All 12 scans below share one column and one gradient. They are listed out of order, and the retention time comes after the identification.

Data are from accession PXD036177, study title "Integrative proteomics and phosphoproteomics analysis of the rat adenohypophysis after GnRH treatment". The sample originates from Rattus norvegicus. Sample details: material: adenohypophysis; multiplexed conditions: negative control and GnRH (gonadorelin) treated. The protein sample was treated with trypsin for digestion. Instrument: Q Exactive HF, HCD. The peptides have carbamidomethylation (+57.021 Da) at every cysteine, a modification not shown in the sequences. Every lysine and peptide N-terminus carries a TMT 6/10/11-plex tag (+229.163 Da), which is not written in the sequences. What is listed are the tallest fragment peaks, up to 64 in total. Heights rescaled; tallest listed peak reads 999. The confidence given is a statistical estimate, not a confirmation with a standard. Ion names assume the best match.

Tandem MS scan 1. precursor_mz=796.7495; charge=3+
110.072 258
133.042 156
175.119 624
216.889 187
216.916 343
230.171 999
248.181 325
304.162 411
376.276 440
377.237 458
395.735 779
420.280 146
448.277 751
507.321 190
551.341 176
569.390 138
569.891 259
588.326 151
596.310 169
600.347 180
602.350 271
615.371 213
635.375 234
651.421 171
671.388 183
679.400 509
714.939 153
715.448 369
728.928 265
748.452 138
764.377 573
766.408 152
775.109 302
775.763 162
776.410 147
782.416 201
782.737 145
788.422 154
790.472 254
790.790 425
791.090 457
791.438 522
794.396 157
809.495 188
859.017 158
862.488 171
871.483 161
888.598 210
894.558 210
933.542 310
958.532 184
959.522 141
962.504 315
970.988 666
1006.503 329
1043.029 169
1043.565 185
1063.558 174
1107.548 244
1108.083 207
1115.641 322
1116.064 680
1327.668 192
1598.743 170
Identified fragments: 133.042 is C(cam) immonium, 175.119 is y1, 230.171 is cleaved tag, 304.162 is y2, 377.237 is b1, 395.735 is y4^2, 420.280 is a2, 448.277 is b2, 602.350 is b4, 715.448 is b5, 790.472 is y4, 962.504 is b7, 970.988 is y15^2, 1006.503 is y16^2, 1043.029 is b15^2, 1043.565 is b8-H2O, 1063.558 is y7, 1107.548 is b16^2, 1327.668 is y9, 1598.743 is b13
ID: FAPGLSCVTYTGDKEER
Certainty: 99%
Recorded at 39.3 min

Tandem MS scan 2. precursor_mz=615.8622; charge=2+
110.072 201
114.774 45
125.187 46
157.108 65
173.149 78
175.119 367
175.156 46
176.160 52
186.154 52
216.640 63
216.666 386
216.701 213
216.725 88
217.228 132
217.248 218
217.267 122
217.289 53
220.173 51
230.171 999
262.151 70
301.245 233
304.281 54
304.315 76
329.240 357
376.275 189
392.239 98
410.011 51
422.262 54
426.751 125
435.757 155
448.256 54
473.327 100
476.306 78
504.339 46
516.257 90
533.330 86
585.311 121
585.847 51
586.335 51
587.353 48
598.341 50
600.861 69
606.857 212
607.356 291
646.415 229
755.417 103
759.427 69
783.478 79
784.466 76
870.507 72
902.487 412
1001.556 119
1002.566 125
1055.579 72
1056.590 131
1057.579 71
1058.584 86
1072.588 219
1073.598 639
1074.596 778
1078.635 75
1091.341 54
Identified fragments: 110.072 is H immonium, 157.108 is y1-H2O, 175.119 is y1, 230.171 is cleaved tag, 262.151 is y2, 301.245 is a1, 329.240 is b1, 392.239 is b5^2, 426.751 is b6-H2O^2, 435.757 is b6^2, 448.256 is y4, 476.306 is b2, 533.330 is b3, 585.311 is y5, 606.857 is precursor-H2O^2, 607.356 is precursor-NH3^2, 646.415 is b4, 755.417 is y7, 783.478 is b5, 870.507 is b6, 902.487 is y8
ID: VFGLHSVSR
Certainty: 99%
Recorded at 28.2 min

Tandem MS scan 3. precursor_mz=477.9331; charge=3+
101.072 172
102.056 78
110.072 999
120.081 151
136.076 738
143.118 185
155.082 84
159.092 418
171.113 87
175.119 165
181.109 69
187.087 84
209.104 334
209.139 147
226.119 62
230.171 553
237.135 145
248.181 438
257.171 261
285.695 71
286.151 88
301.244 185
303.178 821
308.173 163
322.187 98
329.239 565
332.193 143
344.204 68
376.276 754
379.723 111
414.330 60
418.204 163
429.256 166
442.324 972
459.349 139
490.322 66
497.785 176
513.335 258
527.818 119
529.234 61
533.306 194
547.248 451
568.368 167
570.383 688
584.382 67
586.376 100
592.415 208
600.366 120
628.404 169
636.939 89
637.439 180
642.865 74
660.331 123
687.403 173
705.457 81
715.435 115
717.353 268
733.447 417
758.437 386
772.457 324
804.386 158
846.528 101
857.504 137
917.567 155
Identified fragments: 101.072 is Q immonium, 102.056 is E immonium, 159.092 is W immonium, 175.119 is y1, 230.171 is cleaved tag, 286.151 is y2-NH3, 301.244 is a1, 303.178 is y2, 329.239 is b1, 414.330 is a2, 418.204 is y3, 442.324 is b2, 529.234 is y4-H2O, 547.248 is y4, 628.404 is b3, 660.331 is y5, 715.435 is b4, 717.353 is y6, 772.457 is b5, 804.386 is y7
ID: VLWSGLEDQR
Certainty: 99%
Recorded at 44.7 min

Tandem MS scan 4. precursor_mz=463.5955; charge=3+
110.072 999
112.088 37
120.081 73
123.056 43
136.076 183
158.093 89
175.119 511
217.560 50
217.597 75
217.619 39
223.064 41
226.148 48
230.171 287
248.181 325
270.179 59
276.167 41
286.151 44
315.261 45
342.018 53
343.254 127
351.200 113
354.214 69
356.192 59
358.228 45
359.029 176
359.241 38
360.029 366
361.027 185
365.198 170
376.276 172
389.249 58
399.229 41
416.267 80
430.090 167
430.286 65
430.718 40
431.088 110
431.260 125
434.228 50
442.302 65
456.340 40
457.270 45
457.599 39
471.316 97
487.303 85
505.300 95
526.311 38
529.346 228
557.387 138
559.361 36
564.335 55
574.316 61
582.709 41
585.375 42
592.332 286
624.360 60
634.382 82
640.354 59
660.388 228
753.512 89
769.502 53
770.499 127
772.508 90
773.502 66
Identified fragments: 110.072 is H immonium, 112.088 is R-NH3 immonium, 120.081 is F immonium, 158.093 is y1-NH3, 175.119 is y1, 230.171 is cleaved tag, 286.151 is y2-NH3, 356.192 is b5-H2O^2, 358.228 is b2, 365.198 is b5^2, 399.229 is y6^2, 416.267 is y3, 430.718 is b6^2, 434.228 is y7-NH3^2, 505.300 is b3, 529.346 is y4, 564.335 is a4, 574.316 is b4-H2O, 592.332 is b4, 660.388 is y5
ID: AGFSHMLIQR
Certainty: 99%
Recorded at 32.6 min

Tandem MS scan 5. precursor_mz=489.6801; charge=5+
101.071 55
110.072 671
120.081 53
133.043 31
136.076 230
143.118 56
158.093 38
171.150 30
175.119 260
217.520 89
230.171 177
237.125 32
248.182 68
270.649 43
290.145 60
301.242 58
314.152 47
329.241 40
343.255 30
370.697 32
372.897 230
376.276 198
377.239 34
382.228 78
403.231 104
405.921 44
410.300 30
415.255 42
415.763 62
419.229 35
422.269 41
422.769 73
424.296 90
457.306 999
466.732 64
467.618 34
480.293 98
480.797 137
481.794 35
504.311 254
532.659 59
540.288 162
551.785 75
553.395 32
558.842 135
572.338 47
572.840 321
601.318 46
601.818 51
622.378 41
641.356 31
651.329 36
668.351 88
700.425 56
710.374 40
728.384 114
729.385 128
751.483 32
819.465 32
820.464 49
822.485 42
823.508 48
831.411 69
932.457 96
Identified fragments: 101.071 is Q immonium, 110.072 is H immonium, 120.081 is F immonium, 133.043 is C(cam) immonium, 136.076 is Y immonium, 158.093 is y1-NH3, 175.119 is y1, 230.171 is cleaved tag, 270.649 is y4^2, 290.145 is y2, 382.228 is b5^3, 403.231 is y3, 415.255 is b6^3, 424.296 is b3^2, 466.732 is y7^2, 504.311 is b4^2, 540.288 is y4, 551.785 is y9^2, 572.840 is b5^2, 601.318 is y10^2, 601.818 is y10^2 isotope, 622.378 is b6^2, 651.329 is y5-NH3, 668.351 is y5, 700.425 is b8^2, 710.374 is y12-H2O^2, 831.411 is y6, 932.457 is y7
ID: KFICHVVGITYQHIDR
Certainty: 99%
Recorded at 37.4 min

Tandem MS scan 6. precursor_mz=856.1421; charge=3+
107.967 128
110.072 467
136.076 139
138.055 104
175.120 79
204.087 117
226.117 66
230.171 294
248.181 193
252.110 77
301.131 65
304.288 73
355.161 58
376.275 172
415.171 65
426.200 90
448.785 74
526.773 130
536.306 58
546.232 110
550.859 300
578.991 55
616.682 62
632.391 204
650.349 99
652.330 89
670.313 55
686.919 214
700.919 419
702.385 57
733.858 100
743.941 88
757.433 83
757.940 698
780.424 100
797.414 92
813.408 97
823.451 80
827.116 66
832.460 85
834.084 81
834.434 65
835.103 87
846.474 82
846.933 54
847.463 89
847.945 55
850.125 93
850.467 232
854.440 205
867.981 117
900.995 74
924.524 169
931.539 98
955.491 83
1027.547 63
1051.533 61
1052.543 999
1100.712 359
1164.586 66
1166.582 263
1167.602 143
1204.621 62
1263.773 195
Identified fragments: 110.072 is H immonium, 136.076 is Y immonium, 230.171 is cleaved tag, 252.110 is HN internal, 301.131 is YH internal, 376.275 is y1, 415.171 is YHN internal, 526.773 is y7^2, 536.306 is y2, 550.859 is b6^2, 632.391 is b7^2, 650.349 is y3, 652.330 is y9^2, 700.919 is b8^2, 733.858 is y10^2, 757.940 is b9^2, 797.414 is y4, 850.467 is precursor-NH3^3, 854.440 is y5, 955.491 is y6, 1052.543 is y7, 1100.712 is b6, 1166.582 is y8, 1263.773 is b7
ID: KLTALDYHNPTGFNCK
Certainty: 99%
Recorded at 36.3 min

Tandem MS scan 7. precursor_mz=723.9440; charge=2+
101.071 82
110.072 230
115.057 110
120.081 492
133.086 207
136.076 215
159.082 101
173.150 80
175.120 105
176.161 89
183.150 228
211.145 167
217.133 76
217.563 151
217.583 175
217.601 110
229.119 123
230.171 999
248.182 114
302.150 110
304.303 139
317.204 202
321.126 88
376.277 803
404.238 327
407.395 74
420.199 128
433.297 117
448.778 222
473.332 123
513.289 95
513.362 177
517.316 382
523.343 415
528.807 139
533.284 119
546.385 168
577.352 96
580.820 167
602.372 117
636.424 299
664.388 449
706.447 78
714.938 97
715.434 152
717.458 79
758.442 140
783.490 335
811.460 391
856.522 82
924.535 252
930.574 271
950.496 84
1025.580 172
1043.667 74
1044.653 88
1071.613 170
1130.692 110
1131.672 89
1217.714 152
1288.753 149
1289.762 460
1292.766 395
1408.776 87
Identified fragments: 120.081 is F immonium, 230.171 is cleaved tag, 317.204 is b1, 376.277 is y1, 404.238 is b2, 517.316 is b3, 523.343 is y2, 636.424 is y3, 664.388 is b4, 714.938 is precursor-H2O^2, 715.434 is precursor-NH3^2, 783.490 is y4, 811.460 is b5, 924.535 is b6, 930.574 is y5, 1043.667 is y6, 1071.613 is b7, 1130.692 is y7
ID: SSLFFLFK
Certainty: 99%
Recorded at 54.3 min

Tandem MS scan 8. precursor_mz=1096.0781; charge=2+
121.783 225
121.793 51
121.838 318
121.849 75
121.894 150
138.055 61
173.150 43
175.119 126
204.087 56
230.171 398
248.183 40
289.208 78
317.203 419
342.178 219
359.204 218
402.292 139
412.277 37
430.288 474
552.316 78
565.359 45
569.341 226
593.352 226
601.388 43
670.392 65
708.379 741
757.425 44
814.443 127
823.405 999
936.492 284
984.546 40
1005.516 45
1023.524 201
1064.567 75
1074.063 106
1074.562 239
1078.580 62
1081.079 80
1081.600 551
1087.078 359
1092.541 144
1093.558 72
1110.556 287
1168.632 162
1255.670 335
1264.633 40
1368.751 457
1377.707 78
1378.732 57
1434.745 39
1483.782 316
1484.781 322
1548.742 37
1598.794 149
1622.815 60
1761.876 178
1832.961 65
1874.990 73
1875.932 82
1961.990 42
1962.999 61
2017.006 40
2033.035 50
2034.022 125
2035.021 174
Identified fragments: 175.119 is y1, 230.171 is cleaved tag, 289.208 is a1, 317.203 is b1, 342.178 is y3-NH3, 359.204 is y3, 402.292 is a2, 412.277 is b2-H2O, 430.288 is b2, 552.316 is y5-NH3, 565.359 is a3, 569.341 is y5, 593.352 is b3, 670.392 is y6, 708.379 is b4, 757.425 is y7, 814.443 is y8, 823.405 is b5, 936.492 is b6, 984.546 is y10, 1005.516 is b7-H2O, 1023.524 is b7, 1064.567 is y11-NH3, 1081.600 is y11, 1087.078 is precursor-H2O^2, 1092.541 is b8-H2O, 1110.556 is b8, 1168.632 is y12, 1255.670 is y13, 1264.633 is b10, 1368.751 is y14, 1377.707 is b11, 1434.745 is b12, 1483.782 is y15, 1484.781 is y15 isotope, 1598.794 is y16, 1622.815 is b14, 1761.876 is y17, 1832.961 is b16
ID: SIYDDISSPGLGSTPLPSR
Certainty: 99%
Recorded at 45.5 min

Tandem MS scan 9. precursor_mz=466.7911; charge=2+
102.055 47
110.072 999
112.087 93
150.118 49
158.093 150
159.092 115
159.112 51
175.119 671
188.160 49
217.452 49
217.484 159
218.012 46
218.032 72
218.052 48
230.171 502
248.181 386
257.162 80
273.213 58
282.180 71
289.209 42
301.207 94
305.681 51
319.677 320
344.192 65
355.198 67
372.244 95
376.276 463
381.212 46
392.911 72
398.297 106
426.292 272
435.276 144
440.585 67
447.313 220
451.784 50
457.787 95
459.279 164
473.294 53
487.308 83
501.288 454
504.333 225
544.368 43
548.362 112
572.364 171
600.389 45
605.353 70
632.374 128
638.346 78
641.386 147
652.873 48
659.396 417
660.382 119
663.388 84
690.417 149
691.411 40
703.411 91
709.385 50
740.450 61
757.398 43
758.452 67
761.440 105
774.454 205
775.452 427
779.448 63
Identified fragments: 112.087 is R-NH3 immonium, 158.093 is y1-NH3, 175.119 is y1, 230.171 is cleaved tag, 257.162 is y2-NH3, 273.213 is a1, 301.207 is b1, 344.192 is y3-NH3, 372.244 is b2, 457.787 is precursor-H2O^2, 459.279 is b3, 544.368 is a4, 572.364 is b4, 632.374 is y6, 641.386 is b5-H2O, 659.396 is b5, 740.450 is b6-H2O, 758.452 is b6
ID: AASISVR
Certainty: 99%
Looks chimeric with: AAEHAWQK [z=3] - 376.276 is y1, 501.288 is b3, 504.333 is y2, 638.346 is b4, 690.417 is y3, 709.385 is b5
Recorded at 18.9 min

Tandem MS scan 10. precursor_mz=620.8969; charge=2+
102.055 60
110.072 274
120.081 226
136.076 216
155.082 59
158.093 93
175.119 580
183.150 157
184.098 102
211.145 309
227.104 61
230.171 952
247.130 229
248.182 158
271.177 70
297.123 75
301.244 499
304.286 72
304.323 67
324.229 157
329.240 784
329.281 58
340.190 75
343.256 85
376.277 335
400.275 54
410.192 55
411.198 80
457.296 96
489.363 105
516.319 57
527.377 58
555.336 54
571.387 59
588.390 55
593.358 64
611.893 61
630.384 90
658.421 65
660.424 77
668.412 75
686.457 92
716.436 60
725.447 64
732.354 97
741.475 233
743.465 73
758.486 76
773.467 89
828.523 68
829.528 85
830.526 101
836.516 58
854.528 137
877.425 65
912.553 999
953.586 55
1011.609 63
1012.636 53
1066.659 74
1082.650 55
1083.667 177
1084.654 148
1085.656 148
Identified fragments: 102.055 is E immonium, 158.093 is y1-NH3, 175.119 is y1, 230.171 is cleaved tag, 271.177 is y2-NH3, 301.244 is a1, 329.240 is b1, 340.190 is PEI internal, 555.336 is b3, 611.893 is precursor-H2O^2, 668.412 is b4, 686.457 is y6, 836.516 is b6-H2O, 854.528 is b6, 912.553 is y8, 953.586 is b7
ID: VPEIVSVLR
Certainty: 99%
Recorded at 47.8 min

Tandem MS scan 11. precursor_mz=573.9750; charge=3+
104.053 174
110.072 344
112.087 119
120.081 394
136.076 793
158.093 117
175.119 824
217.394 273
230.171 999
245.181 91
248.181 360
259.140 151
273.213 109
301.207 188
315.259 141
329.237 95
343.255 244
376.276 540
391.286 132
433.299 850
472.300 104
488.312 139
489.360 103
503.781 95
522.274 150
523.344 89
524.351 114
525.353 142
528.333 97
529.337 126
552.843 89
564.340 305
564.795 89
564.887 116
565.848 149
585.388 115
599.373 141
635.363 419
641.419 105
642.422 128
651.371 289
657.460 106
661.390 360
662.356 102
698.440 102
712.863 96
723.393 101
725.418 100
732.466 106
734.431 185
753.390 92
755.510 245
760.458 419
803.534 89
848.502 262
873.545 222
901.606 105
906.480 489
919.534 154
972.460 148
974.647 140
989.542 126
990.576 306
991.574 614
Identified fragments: 104.053 is M immonium, 136.076 is Y immonium, 230.171 is cleaved tag, 376.276 is y1, 433.299 is y2, 522.274 is b2, 564.340 is y3, 635.363 is b3, 651.371 is y4, 734.431 is b4, 906.480 is b6
ID: EYLVGDYSMGK
Certainty: 99%
Recorded at 42.4 min

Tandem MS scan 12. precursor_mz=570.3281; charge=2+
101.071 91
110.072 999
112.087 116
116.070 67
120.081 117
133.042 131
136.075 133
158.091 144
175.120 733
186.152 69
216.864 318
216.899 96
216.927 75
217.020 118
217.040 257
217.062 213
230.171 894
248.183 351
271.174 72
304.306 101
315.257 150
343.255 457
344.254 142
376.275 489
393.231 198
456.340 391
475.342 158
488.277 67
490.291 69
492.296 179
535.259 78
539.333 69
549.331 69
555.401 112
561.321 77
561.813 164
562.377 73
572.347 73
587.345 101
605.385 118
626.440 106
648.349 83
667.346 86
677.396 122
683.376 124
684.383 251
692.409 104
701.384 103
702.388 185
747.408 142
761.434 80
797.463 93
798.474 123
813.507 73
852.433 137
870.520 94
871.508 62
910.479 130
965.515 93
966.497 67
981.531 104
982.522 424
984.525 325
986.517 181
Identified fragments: 112.087 is R-NH3 immonium, 133.042 is C(cam) immonium, 136.075 is Y immonium, 158.091 is y1-NH3, 175.120 is y1, 271.174 is y2-NH3, 393.231 is b1, 492.296 is b2, 535.259 is y4, 561.321 is precursor-H2O^2, 561.813 is precursor-NH3^2, 605.385 is b3, 648.349 is y5, 692.409 is b4, 747.408 is y6, 852.433 is b5, 965.515 is b6
ID: YVLSCLR
Certainty: 99%
Recorded at 37.9 min